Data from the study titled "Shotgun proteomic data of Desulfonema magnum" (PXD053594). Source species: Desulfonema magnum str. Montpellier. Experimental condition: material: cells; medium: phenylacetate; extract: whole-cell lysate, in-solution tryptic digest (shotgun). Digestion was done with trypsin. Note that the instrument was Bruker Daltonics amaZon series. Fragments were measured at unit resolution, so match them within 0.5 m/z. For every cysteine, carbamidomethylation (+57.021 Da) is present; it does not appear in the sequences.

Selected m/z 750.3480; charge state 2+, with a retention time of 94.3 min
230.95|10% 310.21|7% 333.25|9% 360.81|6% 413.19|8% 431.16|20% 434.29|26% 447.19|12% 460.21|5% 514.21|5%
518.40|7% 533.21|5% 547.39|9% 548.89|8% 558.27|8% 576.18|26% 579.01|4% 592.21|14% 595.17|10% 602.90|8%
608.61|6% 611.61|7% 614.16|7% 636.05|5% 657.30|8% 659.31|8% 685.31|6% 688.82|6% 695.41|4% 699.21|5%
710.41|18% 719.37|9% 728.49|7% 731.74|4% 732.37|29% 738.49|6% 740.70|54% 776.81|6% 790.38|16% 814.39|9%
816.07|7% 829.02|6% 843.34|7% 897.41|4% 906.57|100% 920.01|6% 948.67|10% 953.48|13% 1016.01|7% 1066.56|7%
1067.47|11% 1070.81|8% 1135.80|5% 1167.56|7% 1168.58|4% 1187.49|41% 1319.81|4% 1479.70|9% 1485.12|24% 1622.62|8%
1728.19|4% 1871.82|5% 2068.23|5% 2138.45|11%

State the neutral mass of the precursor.
The calculation (m/z − 1.00728) × 2 returns 1498.681 Da.

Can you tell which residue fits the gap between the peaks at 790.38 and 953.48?
The step is 163.10; tyrosine (Y) has residue mass 163.06 and matches it.

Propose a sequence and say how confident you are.
ADDEYPVYLTTGR
Chance of being right: 99%

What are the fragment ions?
- 333.25: y3
- 434.29: y4
- 547.39: y5
- 710.41: y6
- 906.57: y8
- 657.30: y11^2
- 431.16: b4
- 790.38: b7
- 953.48: b8
- 1066.56: b9
- 1167.56: b10
- 413.19: b4-H2O
- 576.18: b5-H2O
- 1168.58: b10 iso1

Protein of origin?
nitrate reductase (cytochrome) (dnm_034450, A0A975BKU2), residues 421 to 433.

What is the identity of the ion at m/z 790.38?
The ion b7 gives the peak at m/z 790.38; it corresponds to the first 7 residues (ADDEYPV), charge 1+.